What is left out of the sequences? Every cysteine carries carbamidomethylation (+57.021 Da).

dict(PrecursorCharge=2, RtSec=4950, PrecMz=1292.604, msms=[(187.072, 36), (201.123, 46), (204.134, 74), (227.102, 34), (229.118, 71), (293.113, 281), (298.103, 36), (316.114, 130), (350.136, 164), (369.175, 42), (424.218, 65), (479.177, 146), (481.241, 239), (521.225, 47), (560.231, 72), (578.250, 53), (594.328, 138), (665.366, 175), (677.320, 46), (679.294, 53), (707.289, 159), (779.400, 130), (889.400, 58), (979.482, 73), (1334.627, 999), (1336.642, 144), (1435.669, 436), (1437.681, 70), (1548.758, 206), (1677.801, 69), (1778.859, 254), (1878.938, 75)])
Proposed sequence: EVYEGEVTELTPEEAENALGGYGK - 99%
Backbone bonds with an ion: 16 of 23 | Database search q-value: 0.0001 | Protein match: Vesicle-fusing ATPase (PANT1444_LOCUS12954, A0A7S0EUH4) | Precursor neutral mass: 2583.193 Da
Peaks accounted for: 187.072 is int. EG, 201.123 is a2, 204.134 is y2, 227.102 is int. PE, 229.118 is b2, 293.113 is int. YE, 298.103 is int. EGE-H2O, 316.114 is int. EGE, 350.136 is int. YEG, 424.218 is y4, 479.177 is int. YEGE, 481.241 is y5, 521.225 is b4, 560.231 is b5-H2O, 578.250 is b5, 594.328 is y6, 665.366 is y7, 679.294 is a6, 707.289 is b6, 779.400 is y8, 889.400 is b8-H2O, 979.482 is y10, 1334.627 is y13, 1435.669 is y14, 1548.758 is y15, 1677.801 is y16, 1778.859 is y17

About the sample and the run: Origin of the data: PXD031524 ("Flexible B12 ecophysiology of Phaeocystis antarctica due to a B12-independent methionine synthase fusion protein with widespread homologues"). Sample source (organism): Phaeocystis antarctica. Proteolysis: trypsin. The instrument was Q Exactive.